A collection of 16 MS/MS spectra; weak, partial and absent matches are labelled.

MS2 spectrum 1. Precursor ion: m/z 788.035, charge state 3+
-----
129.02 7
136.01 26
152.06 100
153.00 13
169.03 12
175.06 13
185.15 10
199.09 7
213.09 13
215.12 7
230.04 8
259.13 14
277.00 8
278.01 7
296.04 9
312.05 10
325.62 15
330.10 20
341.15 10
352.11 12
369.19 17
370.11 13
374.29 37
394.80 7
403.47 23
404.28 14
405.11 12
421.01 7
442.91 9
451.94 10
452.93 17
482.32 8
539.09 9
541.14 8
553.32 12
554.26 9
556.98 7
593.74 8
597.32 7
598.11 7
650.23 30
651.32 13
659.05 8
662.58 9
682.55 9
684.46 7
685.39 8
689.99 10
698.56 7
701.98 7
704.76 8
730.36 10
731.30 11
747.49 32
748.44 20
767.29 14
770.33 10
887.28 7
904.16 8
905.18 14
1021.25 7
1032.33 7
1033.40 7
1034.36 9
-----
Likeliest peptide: QS[Phospho]PLQNHLEDNEEPPALPPR picked at isotope +1 - probable, 95%
Annotation:
  175.06 y1
  369.19 y3
  185.15 y3²⁺
  482.32 y4
  553.32 y5
  747.49 y7
  374.29 y7²⁺
  682.55 y12²⁺
  1033.40 y18²⁺
  296.04 b2
  905.18 b15²⁺
  731.30 b6-NH3
  325.62 y6²⁺ or b6-H3PO4²⁺
  650.23 y6 or b6-H3PO4
  748.44 y7 M+1

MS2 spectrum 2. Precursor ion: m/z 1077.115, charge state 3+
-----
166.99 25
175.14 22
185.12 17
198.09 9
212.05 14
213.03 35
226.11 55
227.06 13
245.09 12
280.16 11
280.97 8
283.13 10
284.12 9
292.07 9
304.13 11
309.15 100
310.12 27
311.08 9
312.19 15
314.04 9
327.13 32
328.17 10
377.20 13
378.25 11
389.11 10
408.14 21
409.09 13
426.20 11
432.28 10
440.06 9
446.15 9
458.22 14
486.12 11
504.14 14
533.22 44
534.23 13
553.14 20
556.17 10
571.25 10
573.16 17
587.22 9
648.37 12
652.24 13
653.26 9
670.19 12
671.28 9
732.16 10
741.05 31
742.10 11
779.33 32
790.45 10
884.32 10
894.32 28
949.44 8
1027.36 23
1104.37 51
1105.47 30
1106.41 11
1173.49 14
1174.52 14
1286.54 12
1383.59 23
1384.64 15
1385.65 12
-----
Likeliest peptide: DEPQTVPDVPSFGDS[Phospho]PPLS[Phospho]PIDMDTQER - favoured, 75%; DEPQTVPDVPS[Phospho]FGDSPPLS[Phospho]PIDMDTQER - outside chance, 25%
Annotation for the first candidate:
  175.14 y1
  304.13 y2
  432.28 y3
  533.22 y4
  648.37 y5
  779.33 y6
  894.32 y7
  1104.37 y9
  1174.52 y20²⁺
  245.09 b2
  571.25 b5
  670.19 b6
  1173.49 y10-H3PO4
  587.22 y10-H3PO4²⁺
  1286.54 y11-H3PO4
  1383.59 y12-H3PO4
  741.05 y13-H3PO4²⁺
  1027.36 y18-H3PO4²⁺
  652.24 b6-H2O
  314.04 a3
  553.14 b5-H2O or y9²⁺
  534.23 y4 M+1
  1105.47 y9 M+1

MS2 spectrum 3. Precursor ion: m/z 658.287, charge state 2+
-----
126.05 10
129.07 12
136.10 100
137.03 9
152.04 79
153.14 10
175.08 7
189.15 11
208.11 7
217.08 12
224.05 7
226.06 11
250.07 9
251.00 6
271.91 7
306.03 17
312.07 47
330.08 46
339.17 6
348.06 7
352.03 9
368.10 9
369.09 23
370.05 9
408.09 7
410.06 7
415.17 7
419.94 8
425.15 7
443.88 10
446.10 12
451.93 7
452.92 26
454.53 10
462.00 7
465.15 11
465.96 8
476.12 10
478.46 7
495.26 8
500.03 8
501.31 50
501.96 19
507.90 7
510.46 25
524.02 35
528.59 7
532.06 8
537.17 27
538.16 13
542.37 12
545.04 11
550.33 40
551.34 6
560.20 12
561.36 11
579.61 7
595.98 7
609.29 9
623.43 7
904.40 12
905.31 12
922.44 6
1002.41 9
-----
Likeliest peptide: SEPPGSGS[Phospho]PAPPR - favoured, 80%; SEPPGS[Phospho]GSPAPPR - outside chance, 15%
Annotation for the first candidate:
  175.08 y1
  271.91 y2
  369.09 y3
  1002.41 y10
  550.33 y11²⁺
  217.08 b2
  352.03 y3-NH3
  904.40 y10-H3PO4
  501.31 y11-H3PO4²⁺
  189.15 a2
  452.92 y10-H3PO4²⁺ or y9²⁺
  537.17 y5 or b6-H2O
  609.29 prec-H3PO4²⁺

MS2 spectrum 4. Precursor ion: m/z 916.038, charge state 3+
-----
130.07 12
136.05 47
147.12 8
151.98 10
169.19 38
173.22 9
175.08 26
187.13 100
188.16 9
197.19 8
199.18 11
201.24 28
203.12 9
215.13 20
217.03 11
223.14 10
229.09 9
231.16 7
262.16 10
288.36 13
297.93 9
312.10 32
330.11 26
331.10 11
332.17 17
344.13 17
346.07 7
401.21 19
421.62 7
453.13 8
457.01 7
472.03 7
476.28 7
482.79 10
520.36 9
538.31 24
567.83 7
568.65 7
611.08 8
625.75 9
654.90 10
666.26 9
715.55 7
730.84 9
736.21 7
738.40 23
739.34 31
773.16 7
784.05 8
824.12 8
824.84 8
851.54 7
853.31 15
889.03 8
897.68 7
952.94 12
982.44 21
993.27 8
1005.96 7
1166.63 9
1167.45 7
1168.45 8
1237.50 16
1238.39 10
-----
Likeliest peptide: TLEPVDTEEDS[Phospho]DAS[Phospho]DEDSLHLLR - favoured, 65%; TLEPVDT[Phospho]EEDSDAS[Phospho]DEDSLHLLR - outside chance, 25%
Annotation for the first candidate:
  175.08 y1
  401.21 y3
  201.24 y3²⁺
  538.31 y4
  738.40 y6
  853.31 y7
  982.44 y8
  215.13 b2
  344.13 b3
  520.36 y4-H2O
  1166.63 y10-H3PO4
  187.13 a2
  1237.50 b22-H3PO4²⁺ or y11-H3PO4
  1167.45 y10-H3PO4 M+1

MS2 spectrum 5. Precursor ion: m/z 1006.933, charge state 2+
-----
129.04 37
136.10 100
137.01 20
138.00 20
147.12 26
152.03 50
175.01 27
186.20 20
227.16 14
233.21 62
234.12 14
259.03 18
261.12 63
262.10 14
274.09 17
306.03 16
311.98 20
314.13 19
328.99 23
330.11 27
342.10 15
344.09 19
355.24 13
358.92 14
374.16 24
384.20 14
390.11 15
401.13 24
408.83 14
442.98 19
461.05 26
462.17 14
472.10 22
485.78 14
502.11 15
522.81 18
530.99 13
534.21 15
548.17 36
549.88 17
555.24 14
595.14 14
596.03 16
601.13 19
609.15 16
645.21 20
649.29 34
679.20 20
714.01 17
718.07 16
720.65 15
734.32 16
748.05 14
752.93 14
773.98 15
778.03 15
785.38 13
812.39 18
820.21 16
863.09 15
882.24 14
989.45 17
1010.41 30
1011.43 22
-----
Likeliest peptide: unassigned

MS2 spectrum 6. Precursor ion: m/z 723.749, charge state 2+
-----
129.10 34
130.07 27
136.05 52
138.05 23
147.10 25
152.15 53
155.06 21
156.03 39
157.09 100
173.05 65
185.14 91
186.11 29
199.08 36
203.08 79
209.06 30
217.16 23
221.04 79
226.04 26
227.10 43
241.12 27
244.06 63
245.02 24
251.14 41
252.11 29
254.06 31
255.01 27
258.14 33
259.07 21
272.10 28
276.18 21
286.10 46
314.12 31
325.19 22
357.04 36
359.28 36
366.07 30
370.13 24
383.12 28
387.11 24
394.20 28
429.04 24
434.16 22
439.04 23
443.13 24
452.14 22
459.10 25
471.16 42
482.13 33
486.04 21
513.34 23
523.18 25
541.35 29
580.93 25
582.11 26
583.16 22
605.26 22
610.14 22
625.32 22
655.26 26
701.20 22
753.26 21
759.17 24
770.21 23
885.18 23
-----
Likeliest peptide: LASES[Phospho]ANDDNEDS - favoured, 75%; LAS[Phospho]ESANDDNEDS - outside chance, 15%; LASESANDDNEDS[Phospho] - outside chance, 5%
Annotation for the first candidate:
  221.04 y2
  185.14 b2
  272.10 b3
  753.26 b7
  254.06 b3-H2O
  383.12 b4-H2O
  541.35 b6-H3PO4
  655.26 b7-H3PO4
  770.21 b8-H3PO4
  157.09 a2
  244.06 a3

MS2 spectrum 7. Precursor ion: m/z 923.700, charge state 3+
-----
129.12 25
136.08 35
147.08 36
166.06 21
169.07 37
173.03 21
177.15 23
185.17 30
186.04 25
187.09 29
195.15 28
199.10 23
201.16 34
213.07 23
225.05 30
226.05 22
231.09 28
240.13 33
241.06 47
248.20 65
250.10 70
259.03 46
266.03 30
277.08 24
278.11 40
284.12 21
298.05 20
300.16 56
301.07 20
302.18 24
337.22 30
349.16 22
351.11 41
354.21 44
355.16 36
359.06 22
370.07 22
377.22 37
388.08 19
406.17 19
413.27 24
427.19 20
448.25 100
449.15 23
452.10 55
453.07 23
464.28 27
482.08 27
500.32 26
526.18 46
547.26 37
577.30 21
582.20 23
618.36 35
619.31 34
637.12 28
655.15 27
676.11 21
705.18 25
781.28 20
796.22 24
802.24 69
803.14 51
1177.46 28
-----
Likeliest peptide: no reliable match

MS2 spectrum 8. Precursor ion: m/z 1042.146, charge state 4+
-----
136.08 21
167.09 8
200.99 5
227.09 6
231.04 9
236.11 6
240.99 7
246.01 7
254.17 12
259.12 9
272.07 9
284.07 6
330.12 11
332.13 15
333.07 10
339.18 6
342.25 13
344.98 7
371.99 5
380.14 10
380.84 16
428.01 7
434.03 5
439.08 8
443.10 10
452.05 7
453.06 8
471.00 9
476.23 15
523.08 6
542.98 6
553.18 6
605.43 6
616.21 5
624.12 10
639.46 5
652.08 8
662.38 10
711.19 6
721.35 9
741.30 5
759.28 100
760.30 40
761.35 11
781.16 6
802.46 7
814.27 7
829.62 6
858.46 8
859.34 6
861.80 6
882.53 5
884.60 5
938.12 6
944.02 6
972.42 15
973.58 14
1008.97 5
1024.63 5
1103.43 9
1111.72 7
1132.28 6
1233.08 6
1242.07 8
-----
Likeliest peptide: none found

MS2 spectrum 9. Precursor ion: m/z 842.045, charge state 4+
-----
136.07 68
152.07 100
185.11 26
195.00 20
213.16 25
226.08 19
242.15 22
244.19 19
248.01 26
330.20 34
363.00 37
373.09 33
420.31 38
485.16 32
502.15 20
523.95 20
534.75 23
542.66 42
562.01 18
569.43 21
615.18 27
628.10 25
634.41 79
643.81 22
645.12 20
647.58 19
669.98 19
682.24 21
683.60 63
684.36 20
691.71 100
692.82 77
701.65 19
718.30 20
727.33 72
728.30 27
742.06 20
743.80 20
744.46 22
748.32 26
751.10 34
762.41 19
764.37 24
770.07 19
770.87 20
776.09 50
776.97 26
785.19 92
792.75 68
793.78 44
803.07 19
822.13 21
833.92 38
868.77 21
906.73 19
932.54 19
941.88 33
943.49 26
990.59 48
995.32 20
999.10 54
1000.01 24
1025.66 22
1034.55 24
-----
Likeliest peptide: DKEEIFGS[Phospho]DADS[Phospho]EDDADS[Phospho]DDEDRGQAHR picked at isotope +1 - secure, 99%
Annotation:
  363.00 y6²⁺
  420.31 y7²⁺
  833.92 y14²⁺
  244.19 b2
  373.09 b3
  502.15 b4
  615.18 b5
  762.41 b6
  990.59 y17-H3PO4²⁺
  226.08 b2-H2O

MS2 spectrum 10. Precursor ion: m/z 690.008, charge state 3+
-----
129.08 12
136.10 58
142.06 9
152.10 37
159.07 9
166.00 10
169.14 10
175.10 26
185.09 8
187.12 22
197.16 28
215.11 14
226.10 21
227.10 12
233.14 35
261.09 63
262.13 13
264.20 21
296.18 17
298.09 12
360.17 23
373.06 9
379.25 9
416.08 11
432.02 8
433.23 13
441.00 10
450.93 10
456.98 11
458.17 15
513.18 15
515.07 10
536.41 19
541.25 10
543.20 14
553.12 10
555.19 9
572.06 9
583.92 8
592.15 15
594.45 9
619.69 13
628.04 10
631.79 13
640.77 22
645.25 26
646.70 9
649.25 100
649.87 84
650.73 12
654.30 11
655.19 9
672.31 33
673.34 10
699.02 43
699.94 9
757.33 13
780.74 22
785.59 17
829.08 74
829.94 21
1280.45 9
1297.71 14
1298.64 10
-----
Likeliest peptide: LTVPYVPQVTDEDRLS[Phospho]R - favoured, 80%; LTVPYVPQVT[Phospho]DEDRLSR - outside chance, 15%
Annotation for the first candidate:
  175.10 y1
  536.41 y8²⁺
  649.87 y10²⁺
  215.11 b2
  672.31 b12²⁺
  513.18 y4-H3PO4
  757.33 y6-H3PO4
  1297.71 y11-H3PO4
  197.16 b2-H2O
  296.18 b3-H2O
  187.12 a2
  829.08 y14-H3PO4²⁺ or y13²⁺
  136.10 imm. Y

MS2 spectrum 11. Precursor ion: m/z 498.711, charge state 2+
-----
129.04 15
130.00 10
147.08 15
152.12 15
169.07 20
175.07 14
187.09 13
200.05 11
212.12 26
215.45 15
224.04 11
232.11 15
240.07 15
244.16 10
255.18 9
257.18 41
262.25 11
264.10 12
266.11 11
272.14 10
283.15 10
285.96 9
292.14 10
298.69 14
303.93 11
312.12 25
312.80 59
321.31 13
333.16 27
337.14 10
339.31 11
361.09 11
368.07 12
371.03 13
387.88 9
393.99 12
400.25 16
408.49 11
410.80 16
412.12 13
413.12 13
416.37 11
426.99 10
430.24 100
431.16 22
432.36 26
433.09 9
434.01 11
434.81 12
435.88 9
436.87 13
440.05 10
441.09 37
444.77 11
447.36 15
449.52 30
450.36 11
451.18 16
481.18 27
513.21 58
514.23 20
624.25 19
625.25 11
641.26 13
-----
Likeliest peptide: EGAQT[Phospho]PTGR - secure, 99%
Annotation:
  175.07 y1
  232.11 y2
  333.16 y3
  430.24 y4
  187.09 b2
  513.21 y5-H3PO4
  257.18 y5-H3PO4²⁺
  641.26 y6-H3PO4
  169.07 b2-H2O
  240.07 b3-H2O
  449.52 prec-H3PO4²⁺
  431.16 y4 M+1
  514.23 y5-H3PO4 M+1

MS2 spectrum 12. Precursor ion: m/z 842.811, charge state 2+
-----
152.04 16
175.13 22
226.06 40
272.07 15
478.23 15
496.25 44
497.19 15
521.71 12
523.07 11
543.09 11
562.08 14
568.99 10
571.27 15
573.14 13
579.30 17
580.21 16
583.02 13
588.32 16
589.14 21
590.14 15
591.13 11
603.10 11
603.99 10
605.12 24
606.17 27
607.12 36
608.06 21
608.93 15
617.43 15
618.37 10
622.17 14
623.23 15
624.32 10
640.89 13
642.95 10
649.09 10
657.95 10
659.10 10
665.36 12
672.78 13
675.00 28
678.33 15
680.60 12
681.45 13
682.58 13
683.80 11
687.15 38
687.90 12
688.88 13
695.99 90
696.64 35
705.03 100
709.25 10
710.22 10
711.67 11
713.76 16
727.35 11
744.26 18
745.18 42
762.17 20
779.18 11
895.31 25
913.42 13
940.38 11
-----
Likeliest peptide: not identified

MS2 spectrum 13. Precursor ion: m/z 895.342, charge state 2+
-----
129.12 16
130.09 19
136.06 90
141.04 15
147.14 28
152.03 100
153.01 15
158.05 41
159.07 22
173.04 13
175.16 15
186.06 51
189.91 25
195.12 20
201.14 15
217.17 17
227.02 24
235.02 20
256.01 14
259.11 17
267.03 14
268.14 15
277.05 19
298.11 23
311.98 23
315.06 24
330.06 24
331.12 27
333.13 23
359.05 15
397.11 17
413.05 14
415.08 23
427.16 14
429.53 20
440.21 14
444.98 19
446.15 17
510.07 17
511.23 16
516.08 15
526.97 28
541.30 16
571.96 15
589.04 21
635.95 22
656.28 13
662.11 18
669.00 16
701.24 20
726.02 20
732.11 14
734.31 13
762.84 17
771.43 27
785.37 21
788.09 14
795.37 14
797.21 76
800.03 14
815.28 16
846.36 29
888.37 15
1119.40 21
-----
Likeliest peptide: NAEEEDSAS[Phospho]DSELWK - uncertain, 45%; NAEEEDS[Phospho]ASDSELWK - uncertain, 45%; NAEEEDSASDS[Phospho]ELWK - outside chance, 10%
Annotation for the first candidate:
  147.14 y1
  333.13 y2
  186.06 b2
  315.06 b3
  129.12 y1-H2O
  130.09 y1-NH3
  1119.40 y10-H3PO4
  298.11 b3-NH3
  427.16 b4-NH3
  158.05 a2
  159.07 imm. W

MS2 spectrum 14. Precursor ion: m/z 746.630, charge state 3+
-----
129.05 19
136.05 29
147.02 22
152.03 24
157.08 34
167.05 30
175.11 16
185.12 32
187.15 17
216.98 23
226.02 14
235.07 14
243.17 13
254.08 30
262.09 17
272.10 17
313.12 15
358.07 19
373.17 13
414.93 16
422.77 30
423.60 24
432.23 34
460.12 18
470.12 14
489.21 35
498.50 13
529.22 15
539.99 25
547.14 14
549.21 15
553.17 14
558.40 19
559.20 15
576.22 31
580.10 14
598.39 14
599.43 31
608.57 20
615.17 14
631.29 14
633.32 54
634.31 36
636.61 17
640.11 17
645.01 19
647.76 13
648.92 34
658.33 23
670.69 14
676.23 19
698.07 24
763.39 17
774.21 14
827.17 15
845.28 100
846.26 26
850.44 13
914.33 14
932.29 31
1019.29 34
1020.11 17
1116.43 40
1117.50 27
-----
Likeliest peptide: FNSESESSSS[Phospho]PSSPDGSGPSTK - outside chance, 30%; FNSES[Phospho]ESSSSPSSPDGSGPSTK - outside chance, 25%; FNS[Phospho]ESESSSSPSSPDGSGPSTK - outside chance, 15%; FNSESES[Phospho]SSSPSSPDGSGPSTK - outside chance, 10%; another sequence or form - outside chance, 20%
Annotation for the first candidate:
  147.02 y1
  432.23 y4
  489.21 y5
  576.22 y6
  633.32 y7
  845.28 y9
  932.29 y10
  1019.29 y11
  1116.43 y12
  262.09 b2
  129.05 y1-H2O
  615.17 y7-H2O
  914.33 y10-H2O
  460.12 b4-H2O
  547.14 b5-H2O
  676.23 b6-H2O
  846.26 y9 M+1
  1020.11 y11 M+1
  1117.50 y12 M+1

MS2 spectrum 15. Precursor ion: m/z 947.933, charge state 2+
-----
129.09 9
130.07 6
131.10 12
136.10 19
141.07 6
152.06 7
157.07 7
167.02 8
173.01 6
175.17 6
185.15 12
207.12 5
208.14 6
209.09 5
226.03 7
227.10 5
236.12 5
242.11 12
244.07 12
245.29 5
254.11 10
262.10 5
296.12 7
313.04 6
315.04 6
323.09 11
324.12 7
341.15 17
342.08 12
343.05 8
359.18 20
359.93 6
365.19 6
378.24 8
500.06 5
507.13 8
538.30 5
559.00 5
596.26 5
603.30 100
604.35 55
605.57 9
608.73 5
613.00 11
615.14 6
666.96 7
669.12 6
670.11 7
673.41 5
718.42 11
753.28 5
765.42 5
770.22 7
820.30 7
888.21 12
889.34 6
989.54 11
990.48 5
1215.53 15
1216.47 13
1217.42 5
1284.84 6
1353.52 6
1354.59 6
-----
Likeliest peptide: LQPSSS[Phospho]PETGLDPFPSR - favoured, 70%; LQPS[Phospho]SSPETGLDPFPSR - outside chance, 15%; LQPSS[Phospho]SPETGLDPFPSR - outside chance, 10%
Annotation for the first candidate:
  175.17 y1
  262.10 y2
  359.18 y3
  603.30 y5
  718.42 y6
  989.54 y9
  1215.53 y11
  242.11 b2
  157.07 y1-H2O
  244.07 y2-H2O
  341.15 y3-H2O
  1216.47 y11 M+1

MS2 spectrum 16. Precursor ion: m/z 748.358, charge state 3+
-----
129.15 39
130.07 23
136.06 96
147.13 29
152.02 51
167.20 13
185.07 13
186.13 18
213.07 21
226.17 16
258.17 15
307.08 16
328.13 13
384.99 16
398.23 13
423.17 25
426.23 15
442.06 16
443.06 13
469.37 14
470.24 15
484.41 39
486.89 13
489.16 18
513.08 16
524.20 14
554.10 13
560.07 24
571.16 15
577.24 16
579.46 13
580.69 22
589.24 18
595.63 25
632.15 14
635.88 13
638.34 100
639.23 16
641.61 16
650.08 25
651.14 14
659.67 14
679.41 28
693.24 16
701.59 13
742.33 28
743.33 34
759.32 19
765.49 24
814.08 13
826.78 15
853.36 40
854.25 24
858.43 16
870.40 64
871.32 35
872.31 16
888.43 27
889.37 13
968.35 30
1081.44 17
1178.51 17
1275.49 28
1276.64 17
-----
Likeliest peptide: RLS[Phospho]SASTGKPPLSVEDDFEK - uncertain, 55%; RLSS[Phospho]ASTGKPPLSVEDDFEK - uncertain, 40%
Annotation for the first candidate:
  147.13 y1
  423.17 y3
  1081.44 y9
  1178.51 y10
  136.06 b2²⁺
  524.20 b4
  853.36 b16²⁺
  258.17 y2-H2O
  577.24 b5-H2O
  870.40 b9-H3PO4
  484.41 b10-H3PO4²⁺
  589.24 b12-H3PO4²⁺
  129.15 a1 or y1-H2O
  426.23 b4-H3PO4 or b12³⁺
  638.34 y11²⁺ or b12²⁺
  968.35 y8 or b9
  1275.49 y11 or b12
  871.32 b9-H3PO4 M+1

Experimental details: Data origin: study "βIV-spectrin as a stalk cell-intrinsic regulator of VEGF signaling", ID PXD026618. Organism of origin: Mus musculus. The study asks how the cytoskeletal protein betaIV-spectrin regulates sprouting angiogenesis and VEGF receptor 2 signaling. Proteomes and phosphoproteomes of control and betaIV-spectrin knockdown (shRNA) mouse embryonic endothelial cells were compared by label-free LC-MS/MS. Source instrument: Orbitrap Fusion Lumos. Fragment masses are of low resolution, good to about 0.5 m/z.